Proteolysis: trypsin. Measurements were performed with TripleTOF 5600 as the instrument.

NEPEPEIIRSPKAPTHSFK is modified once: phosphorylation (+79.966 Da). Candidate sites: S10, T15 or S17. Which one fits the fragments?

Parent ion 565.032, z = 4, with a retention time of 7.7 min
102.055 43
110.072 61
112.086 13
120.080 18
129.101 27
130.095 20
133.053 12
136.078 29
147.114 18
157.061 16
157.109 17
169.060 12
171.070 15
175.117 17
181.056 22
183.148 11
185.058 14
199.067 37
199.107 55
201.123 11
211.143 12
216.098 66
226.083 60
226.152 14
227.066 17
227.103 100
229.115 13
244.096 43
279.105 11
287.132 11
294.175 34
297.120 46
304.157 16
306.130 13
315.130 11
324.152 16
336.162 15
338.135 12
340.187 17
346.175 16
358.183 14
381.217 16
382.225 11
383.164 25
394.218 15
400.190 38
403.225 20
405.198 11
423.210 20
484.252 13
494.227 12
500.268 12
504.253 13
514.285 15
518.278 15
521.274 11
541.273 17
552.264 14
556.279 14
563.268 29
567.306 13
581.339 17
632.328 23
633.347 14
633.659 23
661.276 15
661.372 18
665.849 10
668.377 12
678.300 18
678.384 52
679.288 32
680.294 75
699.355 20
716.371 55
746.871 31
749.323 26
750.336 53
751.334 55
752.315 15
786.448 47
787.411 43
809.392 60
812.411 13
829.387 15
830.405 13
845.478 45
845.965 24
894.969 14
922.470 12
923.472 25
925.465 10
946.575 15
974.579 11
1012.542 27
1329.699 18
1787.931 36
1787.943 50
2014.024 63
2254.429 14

The modification resides on S10; written in full, NEPEPEIIRS(ph)PKAPTHSFK. The observation of y7++ at 394.218, y7 at 787.411 and y9 at 1012.542 is consistent with S10 and inconsistent with T15. Checked against y3 at 381.217, y7 at 787.411 and y9 at 1012.542: S10 fits, no fit for S17.

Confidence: 99%
Peak annotations: 147.114 -> y1 +K | 381.217 -> y3 +SF | 518.278 -> y4 +H | 716.371 -> y6 +PT | 787.411 -> y7 +A | 394.218 -> y7++ | 1012.542 -> y9 +PK | 521.274 -> y13+++ | 1787.931 -> y15 +PE | 2014.024 -> y17 +PE | 244.096 -> b2 +NE | 922.470 -> b8 | 500.268 -> y4-H2O | 699.355 -> y6-NH3 | 845.478 -> y15-H3PO4++ | 226.083 -> b2-H2O | 227.066 -> b2-NH3 | 216.098 -> a2 | 340.187 -> int PEI | 102.055 -> immonium E | 110.072 -> immonium H | 112.086 -> immonium R-NH3 | 120.080 -> immonium F